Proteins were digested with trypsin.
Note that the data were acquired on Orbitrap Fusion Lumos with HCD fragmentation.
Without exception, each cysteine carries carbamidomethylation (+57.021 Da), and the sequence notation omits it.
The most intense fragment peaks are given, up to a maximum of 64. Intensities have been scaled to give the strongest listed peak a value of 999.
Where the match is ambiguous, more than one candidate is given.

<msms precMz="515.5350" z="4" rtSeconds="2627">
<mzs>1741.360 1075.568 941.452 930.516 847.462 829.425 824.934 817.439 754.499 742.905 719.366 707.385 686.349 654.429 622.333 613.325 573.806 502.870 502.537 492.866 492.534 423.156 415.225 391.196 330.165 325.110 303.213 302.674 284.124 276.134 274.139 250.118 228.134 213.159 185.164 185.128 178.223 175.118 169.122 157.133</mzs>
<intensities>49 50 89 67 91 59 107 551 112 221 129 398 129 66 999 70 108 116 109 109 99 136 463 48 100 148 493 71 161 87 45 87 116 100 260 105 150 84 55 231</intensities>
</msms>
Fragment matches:
- 175.118: y1
- 303.213: y2
- 302.674: y5 2+
- 719.366: y6
- 847.462: y7
- 1075.568: y9
- 573.806: y10 2+
- 622.333: y11 2+
- 415.225: y11 3+
- 707.385: y13 2+
- 742.905: y14 2+
- 185.128: b2
- 613.325: y11-H2O 2+
- 686.349: b7-NH3
- 157.133: a2
- 228.134: internal LN
- 284.124: internal PAD
- 391.196: internal LNY
Sequence: ALLNYAGLPADLKDSVDKR (prob. 0.99)
Molecular formula: C91H151N25O29
Theoretical neutral mass: 2058.1110 Da
Precursor error: -0.0 ppm
Share of listed intensity explained: 60%
Bond coverage: 11 of 18
Measured neutral mass: 2058.111 Da